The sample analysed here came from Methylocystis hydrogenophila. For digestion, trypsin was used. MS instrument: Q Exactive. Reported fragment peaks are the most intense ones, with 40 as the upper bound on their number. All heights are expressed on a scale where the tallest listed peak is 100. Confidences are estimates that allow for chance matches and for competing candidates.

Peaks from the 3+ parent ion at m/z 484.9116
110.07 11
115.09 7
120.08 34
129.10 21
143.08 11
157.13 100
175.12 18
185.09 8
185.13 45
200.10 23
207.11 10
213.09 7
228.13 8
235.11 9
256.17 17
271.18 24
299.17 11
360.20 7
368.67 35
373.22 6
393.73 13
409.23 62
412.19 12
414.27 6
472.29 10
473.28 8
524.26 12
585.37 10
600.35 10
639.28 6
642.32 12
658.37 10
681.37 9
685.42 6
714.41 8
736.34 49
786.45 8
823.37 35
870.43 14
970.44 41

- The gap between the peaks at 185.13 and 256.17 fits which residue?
  The step is 71.04; alanine (A) has residue mass 71.04 and matches it.

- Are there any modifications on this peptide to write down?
  None.

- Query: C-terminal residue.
  Arginine [R].

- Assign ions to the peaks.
  * 175.12 = y1 +R
* 409.23 = y3 +PH
* 524.26 = y4 +D
* 639.28 = y5 +D
* 736.34 = y6 +P
* 368.67 = y6 2+
* 823.37 = y7 +S
* 412.19 = y7 2+
* 970.44 = y8 +F
* 185.13 = b2 +AI
* 256.17 = b3 +A
* 157.13 = a2
* 115.09 = internal AA-CO
* 143.08 = internal AA
* 185.09 = internal SP
* 200.10 = internal AAG
* 207.11 = internal FS-CO
* 213.09 = internal PD
* 228.13 = internal AGV
* 235.11 = internal FS
* 299.17 = internal AAGV
* 110.07 = imm. H
* 120.08 = imm. F

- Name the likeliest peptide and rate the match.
  1. AIAAGVFSPDDPHR (firm, 99%)

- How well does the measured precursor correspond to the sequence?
  Theoretical m/z 484.9125; mass error -1.9 ppm.

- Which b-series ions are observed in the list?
  b2 and b3.